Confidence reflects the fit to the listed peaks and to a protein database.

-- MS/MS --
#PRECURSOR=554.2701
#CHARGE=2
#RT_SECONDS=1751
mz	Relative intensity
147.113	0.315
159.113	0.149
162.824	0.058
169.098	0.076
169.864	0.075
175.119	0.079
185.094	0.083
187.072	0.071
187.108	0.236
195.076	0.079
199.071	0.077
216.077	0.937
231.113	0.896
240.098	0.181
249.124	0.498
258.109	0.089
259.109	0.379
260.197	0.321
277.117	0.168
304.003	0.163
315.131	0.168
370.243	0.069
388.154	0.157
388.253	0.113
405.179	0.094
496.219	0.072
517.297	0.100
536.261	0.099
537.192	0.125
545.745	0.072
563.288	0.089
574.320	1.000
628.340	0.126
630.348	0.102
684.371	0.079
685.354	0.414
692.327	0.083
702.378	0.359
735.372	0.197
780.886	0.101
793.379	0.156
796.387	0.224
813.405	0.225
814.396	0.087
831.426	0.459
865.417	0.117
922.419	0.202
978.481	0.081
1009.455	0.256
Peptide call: EFEQGEQLK 99%
Monoisotopic mass: 1106.5244 Da
Bonds covered: 8 of 8
From protein: Embigin (EMB, A0AAA9SGX1)
Residues: 387-395
Annotation: 147.11 y1, 187.07 GE internal, 240.10 EQ-H2O internal, 249.12 a2, 258.11 EQ internal, 259.11 b2-H2O, 260.20 y2, 277.12 b2, 315.13 EQG internal, 370.24 y3-H2O, 388.15 b3-H2O, 388.25 y3, 405.18 FEQ internal, 517.30 y4, 574.32 y5, 684.37 y6-H2O, 685.35 y6-NH3, 702.38 y6, 813.41 y7-H2O, 814.40 y7-NH3, 831.43 y7, 978.48 y8

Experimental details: The sample analysed here came from Bos taurus. Experimental condition: material: hypothalamic arcuate nucleus. The proteins underwent trypsin digestion. Setup: Q Exactive HF, HCD.